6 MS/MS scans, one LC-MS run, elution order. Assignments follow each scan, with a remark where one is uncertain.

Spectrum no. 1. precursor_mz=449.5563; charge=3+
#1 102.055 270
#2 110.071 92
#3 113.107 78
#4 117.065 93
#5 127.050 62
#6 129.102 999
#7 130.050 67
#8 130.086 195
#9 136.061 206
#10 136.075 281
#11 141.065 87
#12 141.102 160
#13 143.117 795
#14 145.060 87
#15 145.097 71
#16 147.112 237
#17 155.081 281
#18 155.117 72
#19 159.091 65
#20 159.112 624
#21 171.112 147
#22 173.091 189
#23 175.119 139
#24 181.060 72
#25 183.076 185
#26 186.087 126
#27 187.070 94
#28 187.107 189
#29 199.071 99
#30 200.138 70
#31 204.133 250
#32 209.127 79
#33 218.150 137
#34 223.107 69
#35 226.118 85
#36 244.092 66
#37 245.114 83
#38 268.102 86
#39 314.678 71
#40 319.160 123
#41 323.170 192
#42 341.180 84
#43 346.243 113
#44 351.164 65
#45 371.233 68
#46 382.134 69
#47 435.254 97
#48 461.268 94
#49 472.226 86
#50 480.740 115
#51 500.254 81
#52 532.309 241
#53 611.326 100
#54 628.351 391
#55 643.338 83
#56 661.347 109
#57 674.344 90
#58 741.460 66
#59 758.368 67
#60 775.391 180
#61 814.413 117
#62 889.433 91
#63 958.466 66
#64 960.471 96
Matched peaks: {"y1": 147.112, "y2": 218.150, "y3": 346.243, "y4": 461.268, "y5": 532.309, "y6": 661.347, "y7": 775.391, "y8": 889.433, "y9": 960.471, "y9++": 480.740, "y1-H2O": 129.102, "y1-NH3": 130.086, "y2-H2O": 200.138, "y6-H2O": 643.338, "y7-NH3": 758.368, "y9-NH3++": 472.226, "b2-H2O": 183.076, "a1": 102.055, "a2": 173.091}
First choice: EASVANNEADKAK
Match confidence: very high

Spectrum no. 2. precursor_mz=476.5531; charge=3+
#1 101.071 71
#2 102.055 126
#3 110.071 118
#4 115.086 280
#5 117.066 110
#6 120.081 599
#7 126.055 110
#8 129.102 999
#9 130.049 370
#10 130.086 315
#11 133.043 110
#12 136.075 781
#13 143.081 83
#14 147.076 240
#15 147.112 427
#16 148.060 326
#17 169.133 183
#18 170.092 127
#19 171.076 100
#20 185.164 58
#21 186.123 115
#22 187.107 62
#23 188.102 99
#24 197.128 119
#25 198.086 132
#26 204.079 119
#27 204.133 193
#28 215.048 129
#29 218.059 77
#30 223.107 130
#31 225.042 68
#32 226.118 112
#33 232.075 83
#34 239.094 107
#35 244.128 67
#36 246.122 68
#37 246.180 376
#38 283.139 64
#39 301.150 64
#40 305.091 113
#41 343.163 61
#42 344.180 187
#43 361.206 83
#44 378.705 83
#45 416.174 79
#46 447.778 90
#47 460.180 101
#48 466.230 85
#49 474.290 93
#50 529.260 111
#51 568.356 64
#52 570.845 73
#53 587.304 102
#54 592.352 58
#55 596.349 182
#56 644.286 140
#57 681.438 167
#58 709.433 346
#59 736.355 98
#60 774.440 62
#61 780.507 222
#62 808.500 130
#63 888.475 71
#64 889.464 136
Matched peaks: {"y1": 147.112, "y2": 246.180, "y3": 361.206, "y4": 474.290, "y7": 774.440, "y8": 889.464, "b2": 232.075, "y1-H2O": 129.102, "y1-NH3": 130.086, "y3-NH3": 344.180, "a2": 204.079, "internal-N[Deamidated]GK": 301.150, "internal-C[Carbamidomethyl]GS": 305.091, "internal-N[Deamidated]GKD": 416.174, "imm C(cam)": 133.043, "imm Y": 136.075}
First choice: AC[Carbamidomethyl]GSYN[Deamidated]GKDIN[Deamidated]VK
Match confidence: high

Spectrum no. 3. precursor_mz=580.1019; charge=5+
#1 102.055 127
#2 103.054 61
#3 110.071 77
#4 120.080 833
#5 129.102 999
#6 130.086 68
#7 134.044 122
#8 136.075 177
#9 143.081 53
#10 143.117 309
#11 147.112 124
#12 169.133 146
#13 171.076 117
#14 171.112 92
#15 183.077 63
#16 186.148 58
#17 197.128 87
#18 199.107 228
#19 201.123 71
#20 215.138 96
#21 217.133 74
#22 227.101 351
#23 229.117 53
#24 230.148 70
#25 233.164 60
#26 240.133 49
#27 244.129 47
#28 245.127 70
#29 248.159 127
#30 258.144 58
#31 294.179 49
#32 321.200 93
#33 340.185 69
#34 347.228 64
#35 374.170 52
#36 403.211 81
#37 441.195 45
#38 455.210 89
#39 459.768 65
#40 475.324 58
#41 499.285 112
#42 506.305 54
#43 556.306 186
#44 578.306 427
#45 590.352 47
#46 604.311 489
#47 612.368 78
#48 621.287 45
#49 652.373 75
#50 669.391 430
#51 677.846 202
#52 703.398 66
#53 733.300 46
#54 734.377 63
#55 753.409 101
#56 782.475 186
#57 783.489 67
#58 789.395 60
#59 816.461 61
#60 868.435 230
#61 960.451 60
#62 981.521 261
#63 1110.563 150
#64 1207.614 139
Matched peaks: {"y1": 147.112, "y2": 248.159, "y10": 1110.563, "b2": 245.127, "b3": 374.170, "y1-H2O": 129.102, "y1-NH3": 130.086, "y2-H2O": 230.148, "a2": 217.133, "imm E": 102.055, "imm F": 120.080}
First choice: FPENQKITALDWNARDGEFLSTLTK at M+2
Match confidence: very low

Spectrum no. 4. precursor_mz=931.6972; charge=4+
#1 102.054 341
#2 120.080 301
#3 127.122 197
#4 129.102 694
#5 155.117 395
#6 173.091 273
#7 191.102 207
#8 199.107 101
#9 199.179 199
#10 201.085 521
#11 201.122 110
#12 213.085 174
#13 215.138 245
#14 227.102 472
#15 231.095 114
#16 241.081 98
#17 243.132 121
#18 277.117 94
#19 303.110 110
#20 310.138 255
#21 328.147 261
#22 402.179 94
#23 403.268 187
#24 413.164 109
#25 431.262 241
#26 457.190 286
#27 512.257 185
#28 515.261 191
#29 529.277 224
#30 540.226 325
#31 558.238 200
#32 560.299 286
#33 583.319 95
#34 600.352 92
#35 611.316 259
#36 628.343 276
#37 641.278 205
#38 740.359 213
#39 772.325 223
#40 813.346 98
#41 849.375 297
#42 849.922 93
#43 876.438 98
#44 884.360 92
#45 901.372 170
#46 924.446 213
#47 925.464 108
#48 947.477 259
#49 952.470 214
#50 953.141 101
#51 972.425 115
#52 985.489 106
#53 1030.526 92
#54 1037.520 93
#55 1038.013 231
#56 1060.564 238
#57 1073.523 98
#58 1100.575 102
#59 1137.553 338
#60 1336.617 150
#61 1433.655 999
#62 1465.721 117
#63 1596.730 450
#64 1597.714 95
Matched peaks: {"y2": 191.102, "y8": 849.375, "b8": 876.438, "b9": 947.477, "b10": 1060.564, "b19++": 1037.520, "b21++": 1137.553, "y2-H2O": 173.091, "a2": 199.179, "imm E": 102.054, "b19++ isotope": 1038.013}
First choice: LLTSKM[Oxidation]ADAILEAKQGEEEAEVAEETAPETETTTA at M+1
Match confidence: low

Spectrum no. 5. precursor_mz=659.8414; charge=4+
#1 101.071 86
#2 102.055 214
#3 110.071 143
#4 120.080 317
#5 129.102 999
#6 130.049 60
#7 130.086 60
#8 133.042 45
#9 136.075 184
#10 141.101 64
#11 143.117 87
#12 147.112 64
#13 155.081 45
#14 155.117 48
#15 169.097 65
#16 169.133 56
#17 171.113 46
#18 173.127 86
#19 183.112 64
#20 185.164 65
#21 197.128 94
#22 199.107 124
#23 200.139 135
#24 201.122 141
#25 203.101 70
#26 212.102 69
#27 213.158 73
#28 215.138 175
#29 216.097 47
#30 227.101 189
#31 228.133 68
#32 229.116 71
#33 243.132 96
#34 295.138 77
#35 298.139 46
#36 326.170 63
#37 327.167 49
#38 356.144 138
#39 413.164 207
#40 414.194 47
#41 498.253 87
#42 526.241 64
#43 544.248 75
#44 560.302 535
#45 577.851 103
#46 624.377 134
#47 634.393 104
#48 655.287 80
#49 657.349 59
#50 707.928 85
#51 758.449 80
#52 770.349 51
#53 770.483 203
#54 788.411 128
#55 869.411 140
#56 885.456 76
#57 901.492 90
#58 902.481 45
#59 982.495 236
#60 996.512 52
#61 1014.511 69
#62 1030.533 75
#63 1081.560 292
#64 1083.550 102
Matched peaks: {"y1": 147.112, "y5": 560.302, "y7": 788.411, "y8": 901.492, "y9": 1030.533, "b5": 544.248, "b8": 869.411, "b9": 982.495, "b10": 1081.560, "y1-NH3": 130.086, "b5-H2O": 526.241, "a2": 129.102, "internal-PVE": 326.170, "internal-PEE": 356.144, "internal-PEEG": 413.164, "internal-PSQT": 414.194, "internal-PEEGIE": 655.287, "imm Q": 101.071, "imm E": 102.055, "imm H": 110.071, "imm Y": 136.075}
First choice: VGYSHPVEIVPEEGIEIEVPSQTK
Match confidence: high

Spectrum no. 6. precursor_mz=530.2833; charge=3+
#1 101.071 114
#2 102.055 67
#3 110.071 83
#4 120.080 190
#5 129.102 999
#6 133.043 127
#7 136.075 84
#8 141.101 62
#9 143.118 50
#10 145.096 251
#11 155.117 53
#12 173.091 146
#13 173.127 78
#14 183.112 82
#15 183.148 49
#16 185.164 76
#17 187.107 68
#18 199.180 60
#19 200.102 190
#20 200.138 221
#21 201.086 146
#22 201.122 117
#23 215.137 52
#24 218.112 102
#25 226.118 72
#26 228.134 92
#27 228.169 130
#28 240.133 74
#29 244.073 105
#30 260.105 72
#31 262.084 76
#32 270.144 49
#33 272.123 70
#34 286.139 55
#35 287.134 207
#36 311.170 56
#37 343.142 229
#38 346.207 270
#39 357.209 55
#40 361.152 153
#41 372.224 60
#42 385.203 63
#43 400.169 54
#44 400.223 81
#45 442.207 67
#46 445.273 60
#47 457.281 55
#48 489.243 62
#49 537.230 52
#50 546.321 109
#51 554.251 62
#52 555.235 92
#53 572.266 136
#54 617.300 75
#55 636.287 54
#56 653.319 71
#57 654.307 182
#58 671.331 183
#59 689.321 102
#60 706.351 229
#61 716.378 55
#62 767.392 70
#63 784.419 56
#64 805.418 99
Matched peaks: {"y2": 218.112, "y3": 346.207, "y4": 445.273, "y5": 546.321, "y6": 706.351, "y7": 805.418, "b2": 173.091, "b3": 287.134, "b6": 572.266, "b7": 671.331, "b8": 784.419, "y2-H2O": 200.102, "y2-NH3": 201.086, "y6-NH3": 689.321, "b6-H2O": 554.251, "b6-NH3": 555.235, "b7-H2O": 653.319, "b7-NH3": 654.307, "b8-NH3": 767.392, "a2": 145.096, "internal-GDV": 272.123, "internal-IGD": 286.139, "internal-VC[Carbamidomethyl]T-H2O": 343.142, "internal-VC[Carbamidomethyl]T": 361.152, "internal-IGDV": 385.203, "internal-C[Carbamidomethyl]TVK": 489.243, "imm Q": 101.071, "imm C(cam)": 133.043}
First choice: TANIGDVIVC[Carbamidomethyl]TVKQA
Match confidence: very high

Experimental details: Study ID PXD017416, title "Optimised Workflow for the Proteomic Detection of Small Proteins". The sample analysed here came from Bacillus subtilis subsp. subtilis str. 168. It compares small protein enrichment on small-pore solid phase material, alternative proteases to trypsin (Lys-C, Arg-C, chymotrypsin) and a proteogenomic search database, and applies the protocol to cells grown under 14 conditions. The sample: strain: 168 trp+; material: cells (intracellular proteins); extract: Lys-C digest; method: Q Exactive, HCD. The sample was digested using trypsin. The fragmentation method was HCD.